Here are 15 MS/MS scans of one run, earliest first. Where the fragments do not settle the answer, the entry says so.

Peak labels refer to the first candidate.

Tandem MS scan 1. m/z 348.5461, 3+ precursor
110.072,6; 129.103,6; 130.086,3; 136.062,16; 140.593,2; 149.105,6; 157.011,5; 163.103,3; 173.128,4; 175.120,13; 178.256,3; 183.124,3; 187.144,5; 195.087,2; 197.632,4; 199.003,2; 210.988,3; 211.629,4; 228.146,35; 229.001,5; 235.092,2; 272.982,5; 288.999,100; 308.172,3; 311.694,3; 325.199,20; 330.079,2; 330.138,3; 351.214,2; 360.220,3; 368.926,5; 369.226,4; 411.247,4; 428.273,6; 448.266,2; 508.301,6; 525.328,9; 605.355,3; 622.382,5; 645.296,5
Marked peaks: 369.226 y3+ +PRP | 622.382 y5+ +RP | 311.694 y5++ | 360.220 y6++ +P | 228.146 b2+ +RA | 325.199 b3+ +P | 163.103 b3++ | 211.629 b4++ +P | 351.214 y3-H2O+ | 448.266 y4-H2O+ | 605.355 y5-NH3+ | 308.172 b3-NH3+
Candidate sequences:
  RAPPRPPRP 0.80
  RAPPPRPRP 0.10
These differ by one swap of neighbours.

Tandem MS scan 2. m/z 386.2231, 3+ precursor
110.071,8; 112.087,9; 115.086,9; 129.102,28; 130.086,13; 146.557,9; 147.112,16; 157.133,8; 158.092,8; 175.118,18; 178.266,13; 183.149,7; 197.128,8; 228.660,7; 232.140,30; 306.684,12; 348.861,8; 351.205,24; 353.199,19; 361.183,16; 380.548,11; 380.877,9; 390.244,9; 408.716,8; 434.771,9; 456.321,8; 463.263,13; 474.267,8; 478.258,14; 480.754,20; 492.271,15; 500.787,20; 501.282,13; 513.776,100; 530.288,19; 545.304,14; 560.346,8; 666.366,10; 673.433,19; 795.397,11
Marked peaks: 175.118 y1+ +R | 232.140 y2+ +G | 361.183 y3+ +E | 474.267 y4+ +L | 545.304 y5+ +A | 351.205 y6++ +R | 408.716 y7++ +D | 306.684 b5++ | 463.263 b8++ +ALE | 158.092 y1-NH3+ | 478.258 y8-NH3++ | 513.776 y9-NH3++ | 666.366 b6-NH3+ | 157.133 a2+ | 380.548 precursor-NH3+++ | 112.087 R-NH3 immonium
Candidate sequences:
  IARDRALEGR 0.99
Calculated mass: 1155.6473 Da
Precursor error: +0.2 ppm

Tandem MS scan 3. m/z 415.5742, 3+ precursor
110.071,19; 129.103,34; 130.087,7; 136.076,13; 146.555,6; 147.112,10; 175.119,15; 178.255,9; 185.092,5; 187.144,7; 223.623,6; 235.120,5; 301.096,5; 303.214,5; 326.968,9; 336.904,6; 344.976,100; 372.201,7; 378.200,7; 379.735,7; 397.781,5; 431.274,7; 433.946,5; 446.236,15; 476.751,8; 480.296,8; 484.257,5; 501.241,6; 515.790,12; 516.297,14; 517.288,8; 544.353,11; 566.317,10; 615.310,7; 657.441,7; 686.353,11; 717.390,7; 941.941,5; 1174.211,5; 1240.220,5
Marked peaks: 147.112 y1+ +K | 303.214 y2+ +R | 431.274 y3+ +Q | 544.353 y4+ +I | 657.441 y5+ +L | 372.201 b3+ +RTN | 501.241 b4+ +E | 129.103 y1-H2O+ | 130.087 y1-NH3+
Candidate sequences:
  RTNESLIQRK 0.90
Calculated mass: 1243.6997 Da
Precursor error: +0.9 ppm

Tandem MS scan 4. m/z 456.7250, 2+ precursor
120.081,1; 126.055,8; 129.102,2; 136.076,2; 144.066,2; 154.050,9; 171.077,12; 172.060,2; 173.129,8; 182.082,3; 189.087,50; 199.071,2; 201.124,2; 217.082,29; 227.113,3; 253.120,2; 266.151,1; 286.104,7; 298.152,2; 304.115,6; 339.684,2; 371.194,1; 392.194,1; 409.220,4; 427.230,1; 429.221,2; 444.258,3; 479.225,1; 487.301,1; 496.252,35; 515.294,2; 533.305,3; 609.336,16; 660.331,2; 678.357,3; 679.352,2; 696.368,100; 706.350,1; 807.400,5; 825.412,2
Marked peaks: 182.082 y1+ +Y | 253.120 y2+ +A | 409.220 y3+ +R | 496.252 y4+ +S | 609.336 y5+ +I | 696.368 y6+ +S | 825.412 y7+ +E | 217.082 b2+ +SE | 304.115 b3+ +S | 660.331 b6+ +ISR | 392.194 y3-NH3+ | 479.225 y4-NH3+ | 678.357 y6-H2O+ | 339.684 y6-H2O++ | 807.400 y7-H2O+ | 199.071 b2-H2O+ | 286.104 b3-H2O+ | 189.087 a2+ | 173.129 int. SI-CO | 201.124 int. SI | 444.258 int. SISR | 136.076 Y immonium
Candidate sequences:
  SESISRAY 0.99
Calculated mass: 911.4349 Da
Precursor error: +0.6 ppm

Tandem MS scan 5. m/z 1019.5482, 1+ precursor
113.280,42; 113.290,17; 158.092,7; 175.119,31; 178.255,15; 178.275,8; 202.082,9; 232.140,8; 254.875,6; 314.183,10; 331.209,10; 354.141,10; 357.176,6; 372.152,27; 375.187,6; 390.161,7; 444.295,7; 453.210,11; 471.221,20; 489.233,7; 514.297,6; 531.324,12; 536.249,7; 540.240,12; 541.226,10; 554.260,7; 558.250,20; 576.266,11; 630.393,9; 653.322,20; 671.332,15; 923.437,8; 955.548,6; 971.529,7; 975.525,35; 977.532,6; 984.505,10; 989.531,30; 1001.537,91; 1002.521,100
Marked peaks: 175.119 y1+ +R | 232.140 y2+ +G | 331.209 y3+ +V | 444.295 y4+ +I | 531.324 y5+ +S | 630.393 y6+ +V | 202.082 b2+ +NS | 390.161 b4+ +ST | 489.233 b5+ +V | 576.266 b6+ +S | 514.297 y5-NH3+ | 471.221 b5-H2O+ | 558.250 b6-H2O+ | 671.332 b7-H2O+ | 1001.537 precursor-H2O+ | 1002.521 precursor-NH3+ | 375.187 int. SSTV
Candidate sequences:
  NSSTVSIVGR 0.99
Calculated mass: 1018.5407 Da
Precursor error: +0.2 ppm

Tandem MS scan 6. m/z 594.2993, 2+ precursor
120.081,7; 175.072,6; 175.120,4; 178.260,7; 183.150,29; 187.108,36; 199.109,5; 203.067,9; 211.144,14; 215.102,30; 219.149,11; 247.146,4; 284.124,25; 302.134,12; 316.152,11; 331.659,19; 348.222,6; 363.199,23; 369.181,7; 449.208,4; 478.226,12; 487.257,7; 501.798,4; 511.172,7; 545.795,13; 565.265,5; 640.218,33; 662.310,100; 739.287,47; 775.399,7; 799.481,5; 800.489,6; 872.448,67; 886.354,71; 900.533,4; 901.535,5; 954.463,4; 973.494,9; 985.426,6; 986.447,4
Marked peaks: 175.120 y1+ +R | 363.199 y3+ +ST | 478.226 y4+ +D | 565.265 y5+ +S | 662.310 y6+ +P | 331.659 y6++ | 775.399 y7+ +I | 872.448 y8+ +P | 973.494 y9+ +T | 487.257 y9++ | 215.102 b2+ +DV | 316.152 b3+ +T | 187.108 a2+ | 175.072 int. SD-CO | 183.150 int. PI-CO | 199.109 int. TP | 203.067 int. SD | 211.144 int. PI
Candidate sequences:
  DVTPIPSDSTR 0.99
Calculated mass: 1186.5830 Da
Precursor error: +0.9 ppm

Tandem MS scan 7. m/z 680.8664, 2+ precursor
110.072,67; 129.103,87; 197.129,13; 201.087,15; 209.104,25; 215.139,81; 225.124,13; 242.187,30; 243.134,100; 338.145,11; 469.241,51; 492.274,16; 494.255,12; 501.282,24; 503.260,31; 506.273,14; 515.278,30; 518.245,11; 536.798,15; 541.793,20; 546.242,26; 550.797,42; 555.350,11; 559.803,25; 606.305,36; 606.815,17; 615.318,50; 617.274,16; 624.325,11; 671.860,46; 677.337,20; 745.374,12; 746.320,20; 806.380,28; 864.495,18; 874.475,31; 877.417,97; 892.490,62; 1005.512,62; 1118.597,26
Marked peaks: 469.241 y4+ | 606.305 y5+ +H | 677.337 y6+ +A | 806.380 y7+ +E | 877.417 y8+ +A | 1005.512 y9+ +K | 503.260 y9++ | 1118.597 y10+ +L | 559.803 y10++ | 243.134 b2+ +EL | 555.350 b5+ +LKA | 892.490 b8+ +EAH | 515.278 b9++ +H | 550.797 b10++ +A | 615.318 b11++ +E | 494.255 y9-H2O++ | 225.124 b2-H2O+ | 874.475 b8-H2O+ | 506.273 b9-H2O++ | 541.793 b10-H2O++ | 215.139 a2+ | 864.495 a8+ | 671.860 precursor-H2O++ | 201.087 int. AE | 209.104 int. AH | 242.187 int. LK | 338.145 int. EAH | 110.072 H immonium
Candidate sequences:
  ELLKAEAHHAEL 0.99
Calculated mass: 1359.7147 Da
Precursor error: +2.6 ppm

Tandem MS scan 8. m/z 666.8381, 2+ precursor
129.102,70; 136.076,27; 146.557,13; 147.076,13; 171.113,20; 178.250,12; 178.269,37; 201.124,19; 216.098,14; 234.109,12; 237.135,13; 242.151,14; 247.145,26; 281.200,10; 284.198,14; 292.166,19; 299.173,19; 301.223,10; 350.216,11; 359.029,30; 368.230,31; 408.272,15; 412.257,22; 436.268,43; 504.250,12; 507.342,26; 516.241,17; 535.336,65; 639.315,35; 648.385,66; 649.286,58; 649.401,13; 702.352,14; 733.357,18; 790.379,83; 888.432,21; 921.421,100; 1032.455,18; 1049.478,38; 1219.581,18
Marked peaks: 147.076 y1+ +Q | 234.109 y2+ +S | 733.357 y7+ | 790.379 y8+ +G | 921.421 y9+ +M | 1049.478 y10+ +Q | 1219.581 y12+ +GL | 171.113 b2+ +IG | 284.198 b3+ +L | 412.257 b4+ +Q | 216.098 y2-H2O+ | 1032.455 y10-NH3+ | 516.241 y10-H2O++ | 299.173 int. GLQ
Candidate sequences:
  IGLQMGTNRGASQ 0.99
Calculated mass: 1331.6616 Da
Precursor error: +0.0 ppm

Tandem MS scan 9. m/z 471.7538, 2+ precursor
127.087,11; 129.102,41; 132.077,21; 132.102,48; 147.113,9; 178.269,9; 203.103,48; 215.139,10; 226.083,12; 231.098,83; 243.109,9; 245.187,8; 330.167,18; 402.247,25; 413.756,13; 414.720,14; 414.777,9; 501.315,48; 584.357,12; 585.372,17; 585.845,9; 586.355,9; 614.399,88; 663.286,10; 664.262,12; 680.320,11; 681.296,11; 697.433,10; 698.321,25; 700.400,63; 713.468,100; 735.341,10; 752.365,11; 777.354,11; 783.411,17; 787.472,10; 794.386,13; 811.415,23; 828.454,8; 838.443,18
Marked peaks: 132.102 y1+ +L | 245.187 y2+ +L | 585.372 y5+ +RPS | 700.400 y6+ +D | 828.454 y7+ +Q | 243.109 b2+ +NQ | 698.321 b6+ | 811.415 b7+ +L | 226.083 b2-NH3+ | 680.320 b6-H2O+ | 681.296 b6-NH3+ | 794.386 b7-NH3+ | 783.411 a7+
Candidate sequences:
  NQDRPSLL 0.99
Calculated mass: 941.4930 Da
Precursor error: +0.0 ppm

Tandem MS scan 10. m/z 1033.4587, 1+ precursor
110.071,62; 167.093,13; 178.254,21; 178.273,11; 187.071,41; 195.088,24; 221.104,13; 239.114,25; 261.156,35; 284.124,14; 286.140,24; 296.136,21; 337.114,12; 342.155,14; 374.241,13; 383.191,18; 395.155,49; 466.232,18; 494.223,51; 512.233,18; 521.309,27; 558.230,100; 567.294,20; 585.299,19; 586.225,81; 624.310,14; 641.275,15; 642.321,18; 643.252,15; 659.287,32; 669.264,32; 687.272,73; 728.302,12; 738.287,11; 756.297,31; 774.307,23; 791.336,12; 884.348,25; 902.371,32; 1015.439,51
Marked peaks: 585.299 y5+ | 642.321 y6+ +G | 586.225 b5+ | 687.272 b6+ +T | 774.307 b7+ +S | 902.371 b8+ +Q | 567.294 y5-H2O+ | 624.310 y6-H2O+ | 669.264 b6-H2O+ | 756.297 b7-H2O+ | 884.348 b8-H2O+ | 558.230 a5+ | 1015.439 precursor-H2O+ | 167.093 int. GH-CO | 195.088 int. GH | 221.104 int. HT-H2O | 239.114 int. HT | 296.136 int. GHT | 342.155 int. FGH | 110.071 H immonium
Candidate sequences:
  DEFGHTSQL 0.99
Calculated mass: 1032.4512 Da
Precursor error: +0.2 ppm
Looks chimeric with: EPGEVFINK (1+, m/z 1032.54): 261.156 y2+ | 284.124 b3+ | 374.241 y3+ | 512.233 b5+ | 521.309 y4+

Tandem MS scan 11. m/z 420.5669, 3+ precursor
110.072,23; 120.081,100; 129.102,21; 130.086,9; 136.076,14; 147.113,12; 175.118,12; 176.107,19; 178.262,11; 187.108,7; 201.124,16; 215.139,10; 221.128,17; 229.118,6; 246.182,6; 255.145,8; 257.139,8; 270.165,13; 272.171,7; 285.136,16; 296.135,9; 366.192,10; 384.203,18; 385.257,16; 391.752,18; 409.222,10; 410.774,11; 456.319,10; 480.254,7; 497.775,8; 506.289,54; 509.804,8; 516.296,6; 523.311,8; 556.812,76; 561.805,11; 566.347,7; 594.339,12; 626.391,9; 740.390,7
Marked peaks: 175.118 y1+ +R | 272.171 y2+ +P | 385.257 y3+ +L | 626.391 y5+ +LQ | 391.752 y6++ +R | 506.289 y8++ +ND | 556.812 y9++ +T | 255.145 y2-NH3+ | 497.775 y8-NH3++ | 221.128 a2+ | 120.081 F immonium
Candidate sequences:
  FTNDRLQLPR 0.99
Calculated mass: 1258.6782 Da
Precursor error: +0.5 ppm

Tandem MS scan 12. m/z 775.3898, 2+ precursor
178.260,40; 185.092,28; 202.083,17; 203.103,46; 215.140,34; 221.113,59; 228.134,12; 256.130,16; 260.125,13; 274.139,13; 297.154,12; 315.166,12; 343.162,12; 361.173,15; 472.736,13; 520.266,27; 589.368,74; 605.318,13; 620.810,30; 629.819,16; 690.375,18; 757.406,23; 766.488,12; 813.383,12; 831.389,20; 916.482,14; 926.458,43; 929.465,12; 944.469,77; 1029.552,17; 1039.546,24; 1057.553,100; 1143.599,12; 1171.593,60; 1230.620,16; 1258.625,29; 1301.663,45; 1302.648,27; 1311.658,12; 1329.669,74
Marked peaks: 221.113 y2+ +TT | 831.389 b7+ | 944.469 b8+ +L | 472.736 b8++ | 1057.553 b9+ +L | 1171.593 b10+ +N | 1258.625 b11+ +S | 629.819 b11++ | 1329.669 b12+ +A | 203.103 y2-H2O+ | 274.139 y3-H2O+ | 361.173 y4-H2O+ | 813.383 b7-H2O+ | 926.458 b8-H2O+ | 1039.546 b9-H2O+ | 520.266 b9-H2O++ | 620.810 b11-H2O++ | 1311.658 b12-H2O+ | 215.140 a2+ | 1029.552 a9+ | 1143.599 a10+ | 1301.663 a12+ | 202.083 int. NS | 228.134 int. LN | 260.125 int. SAT | 297.154 int. LNS-H2O | 315.166 int. LNS
Candidate sequences:
  ELSDRETLLNSATT 0.90
Calculated mass: 1548.7631 Da
Precursor error: +1.2 ppm

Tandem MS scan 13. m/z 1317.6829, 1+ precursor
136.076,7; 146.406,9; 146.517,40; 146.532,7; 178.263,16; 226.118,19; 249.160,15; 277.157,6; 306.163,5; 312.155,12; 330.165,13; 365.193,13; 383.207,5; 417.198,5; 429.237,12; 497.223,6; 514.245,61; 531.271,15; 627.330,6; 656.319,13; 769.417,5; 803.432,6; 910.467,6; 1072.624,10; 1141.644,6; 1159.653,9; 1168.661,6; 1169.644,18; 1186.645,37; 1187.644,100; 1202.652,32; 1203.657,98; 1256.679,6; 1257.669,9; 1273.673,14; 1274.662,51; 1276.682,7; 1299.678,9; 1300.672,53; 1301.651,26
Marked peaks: 306.163 y2+ +RM | 531.271 y4+ +PQ | 1202.652 y11+ | 330.165 b3+ +DTI | 429.237 b4+ +V | 656.319 b7-H2O+ | 769.417 b8-H2O+ | 1299.678 precursor-H2O+ | 1300.672 precursor-NH3+
Candidate sequences:
  DTIVSGTLPQRM 0.90
Calculated mass: 1316.6758 Da
Precursor error: -0.2 ppm

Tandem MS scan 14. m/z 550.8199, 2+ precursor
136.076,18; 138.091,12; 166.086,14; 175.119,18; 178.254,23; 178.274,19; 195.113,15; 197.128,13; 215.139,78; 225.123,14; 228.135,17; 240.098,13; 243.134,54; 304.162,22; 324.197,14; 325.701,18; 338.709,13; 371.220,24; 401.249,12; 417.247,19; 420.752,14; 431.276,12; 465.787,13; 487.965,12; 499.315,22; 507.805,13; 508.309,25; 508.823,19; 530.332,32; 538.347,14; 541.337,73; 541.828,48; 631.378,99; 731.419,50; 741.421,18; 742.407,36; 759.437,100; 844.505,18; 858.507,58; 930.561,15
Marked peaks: 175.119 y1+ +R | 304.162 y2+ +E | 417.247 y3+ +L | 530.332 y4+ +L | 631.378 y5+ +T | 759.437 y6+ +Q | 858.507 y7+ +V | 243.134 b2+ +EL | 741.421 y6-H2O+ | 742.407 y6-NH3+ | 371.220 y6-H2O++ | 420.752 y7-H2O++ | 225.123 b2-H2O+ | 215.139 a2+ | 228.135 int. VQ
Candidate sequences:
  ELVQTLLER 0.99
Calculated mass: 1099.6237 Da
Precursor error: +1.4 ppm

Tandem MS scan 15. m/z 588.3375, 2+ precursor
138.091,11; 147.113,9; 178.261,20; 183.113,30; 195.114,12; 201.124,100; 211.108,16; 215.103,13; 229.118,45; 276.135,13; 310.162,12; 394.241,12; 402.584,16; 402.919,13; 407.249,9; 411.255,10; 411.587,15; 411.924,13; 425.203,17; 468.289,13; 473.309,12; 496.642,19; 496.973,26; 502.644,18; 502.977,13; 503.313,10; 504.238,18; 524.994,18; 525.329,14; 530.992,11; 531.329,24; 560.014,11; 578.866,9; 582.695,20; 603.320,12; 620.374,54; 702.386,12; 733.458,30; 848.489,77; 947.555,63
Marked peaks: 147.113 y1+ +K | 473.309 y4+ +QVV | 620.374 y5+ +F | 733.458 y6+ +I | 848.489 y7+ +D | 947.555 y8+ +V | 229.118 b2+ +EV | 211.108 b2-H2O+ | 425.203 b4-H2O+ | 201.124 a2+ | 215.103 int. VD | 276.135 int. FQ
Candidate sequences:
  EVVDIFQVVK 0.99
Calculated mass: 1174.6598 Da
Precursor error: +0.6 ppm

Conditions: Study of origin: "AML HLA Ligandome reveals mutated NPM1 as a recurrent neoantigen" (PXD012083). The sample comes from Homo sapiens. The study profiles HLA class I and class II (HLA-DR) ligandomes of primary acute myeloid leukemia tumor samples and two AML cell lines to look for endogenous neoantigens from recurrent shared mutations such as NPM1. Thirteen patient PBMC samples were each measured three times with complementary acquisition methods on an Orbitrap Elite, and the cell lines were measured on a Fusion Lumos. Recorded for this sample: clinical group: acute myeloid leukemia; extract: HLA-bound peptides (immunoprecipitation). The peptides were not produced by a protease digestion step. Frag. method: HCD.